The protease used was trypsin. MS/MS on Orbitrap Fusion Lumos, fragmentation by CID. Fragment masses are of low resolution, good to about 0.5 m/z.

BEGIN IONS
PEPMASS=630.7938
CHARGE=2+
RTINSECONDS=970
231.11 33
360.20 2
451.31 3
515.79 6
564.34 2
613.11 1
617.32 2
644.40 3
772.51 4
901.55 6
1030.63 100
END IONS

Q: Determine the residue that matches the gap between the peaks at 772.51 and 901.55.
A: For a gap of 129.04, the match is glutamate (E), with residue mass 129.04.

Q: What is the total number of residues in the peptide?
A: It contains 9 residues.

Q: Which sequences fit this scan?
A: [+229.1629]-SPTEQEEPD
Match probability: 99%
Other candidates: none

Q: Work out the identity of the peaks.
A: y2 (231.11), y3 (360.20), y5 (617.32), b4 (644.40), b5 (772.51), b6 (901.55), b7 (1030.63)

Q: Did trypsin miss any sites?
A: None were missed.

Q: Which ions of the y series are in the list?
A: y2, y3 and y5.